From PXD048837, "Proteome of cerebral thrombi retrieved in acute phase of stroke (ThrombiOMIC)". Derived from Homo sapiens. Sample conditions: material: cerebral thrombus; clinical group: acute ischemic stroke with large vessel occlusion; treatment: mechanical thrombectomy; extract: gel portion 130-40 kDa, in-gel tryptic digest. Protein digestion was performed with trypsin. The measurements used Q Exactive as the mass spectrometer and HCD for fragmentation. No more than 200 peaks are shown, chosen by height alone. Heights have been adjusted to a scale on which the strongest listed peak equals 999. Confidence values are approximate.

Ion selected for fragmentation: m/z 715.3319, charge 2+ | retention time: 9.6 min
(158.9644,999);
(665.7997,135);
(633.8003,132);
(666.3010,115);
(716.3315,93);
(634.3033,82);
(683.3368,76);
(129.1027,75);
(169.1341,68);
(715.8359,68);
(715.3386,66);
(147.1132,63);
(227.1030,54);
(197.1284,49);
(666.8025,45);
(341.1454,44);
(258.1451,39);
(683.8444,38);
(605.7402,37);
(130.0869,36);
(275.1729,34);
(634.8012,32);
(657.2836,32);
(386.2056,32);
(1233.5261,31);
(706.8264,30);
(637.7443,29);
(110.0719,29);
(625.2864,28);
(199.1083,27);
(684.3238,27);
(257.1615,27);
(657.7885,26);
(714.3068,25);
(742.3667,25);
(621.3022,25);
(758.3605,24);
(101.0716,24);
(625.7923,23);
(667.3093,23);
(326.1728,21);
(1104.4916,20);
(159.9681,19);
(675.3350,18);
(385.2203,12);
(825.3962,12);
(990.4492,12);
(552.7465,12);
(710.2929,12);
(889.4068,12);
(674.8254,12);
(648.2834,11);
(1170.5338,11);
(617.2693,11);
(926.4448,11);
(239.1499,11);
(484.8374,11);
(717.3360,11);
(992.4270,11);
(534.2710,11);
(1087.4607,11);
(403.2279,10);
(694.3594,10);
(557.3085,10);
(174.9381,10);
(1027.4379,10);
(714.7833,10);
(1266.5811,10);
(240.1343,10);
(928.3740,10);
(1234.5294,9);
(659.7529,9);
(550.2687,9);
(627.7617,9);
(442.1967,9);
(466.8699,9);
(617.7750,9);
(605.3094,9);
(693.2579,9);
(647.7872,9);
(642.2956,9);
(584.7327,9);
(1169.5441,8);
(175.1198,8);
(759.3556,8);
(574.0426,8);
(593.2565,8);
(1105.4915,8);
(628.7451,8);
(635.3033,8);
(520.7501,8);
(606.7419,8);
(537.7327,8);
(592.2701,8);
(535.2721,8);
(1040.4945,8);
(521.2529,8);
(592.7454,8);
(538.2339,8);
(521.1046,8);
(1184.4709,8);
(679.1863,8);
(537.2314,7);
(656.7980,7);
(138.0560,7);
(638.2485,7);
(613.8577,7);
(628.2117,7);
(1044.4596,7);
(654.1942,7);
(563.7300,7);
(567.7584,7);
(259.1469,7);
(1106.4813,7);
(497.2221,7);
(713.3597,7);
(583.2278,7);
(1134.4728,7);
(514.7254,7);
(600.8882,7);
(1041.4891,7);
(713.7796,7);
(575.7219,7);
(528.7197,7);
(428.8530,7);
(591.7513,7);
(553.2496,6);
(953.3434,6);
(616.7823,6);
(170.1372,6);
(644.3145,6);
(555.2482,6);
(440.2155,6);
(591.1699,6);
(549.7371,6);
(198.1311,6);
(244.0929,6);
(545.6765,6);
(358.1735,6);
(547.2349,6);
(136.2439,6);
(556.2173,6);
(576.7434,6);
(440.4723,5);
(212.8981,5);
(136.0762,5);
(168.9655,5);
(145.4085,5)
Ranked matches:
1. VPENTM(ox)HAMQQK	70%
2. VPENTMHAM(ox)QQK	30%
Localization is not certain.
Fragment assignments, taking the likeliest candidate: 147.1132 y1+, 275.1729 y2+, 403.2279 y3+, 534.2710 y4+, 605.3094 y5+, 742.3667 y6+, 889.4068 y7+, 990.4492 y8+, 1104.4916 y9+, 552.7465 y9++, 1233.5261 y10+, 617.2693 y10++, 665.7997 y11++, 197.1284 b2+, 326.1728 b3+, 440.2155 b4+, 1027.4379 b9+, 129.1027 y1-H2O+, 130.0869 y1-NH3+, 257.1615 y2-H2O+, 258.1451 y2-NH3+, 385.2203 y3-H2O+, 386.2056 y3-NH3+, 1040.4945 y9-CH4SO+, 1087.4607 y9-NH3+, 520.7501 y9-CH4SO++, 1169.5441 y10-CH4SO+, 633.8003 y11-CH4SO++, 656.7980 y11-H2O++, 657.2836 y11-NH3++, 169.1341 a2+, 683.3368 prec-CH4SO++, 706.8264 prec-NH3++, 341.1454 internal PEN, 442.1967 internal PENT, 101.0716 imm Q, 110.0719 imm H, 170.1372 a2+ iso1, 198.1311 b2+ iso1, 259.1469 y2-NH3+ iso1, 521.2529 y9-CH4SO++ iso1, 553.2496 y9++ iso1, 617.7750 y10++ iso1, 634.3033 y11-CH4SO++ iso1, 634.8012 y11-CH4SO++ iso2, 635.3033 y11-CH4SO++ iso3, 657.7885 y11-NH3++ iso1, 666.3010 y11++ iso1, 666.8025 y11++ iso2, 667.3093 y11++ iso3, 683.8444 prec-CH4SO++ iso1, 1041.4891 y9-CH4SO+ iso1, 1105.4915 y9+ iso1, 1234.5294 y10+ iso1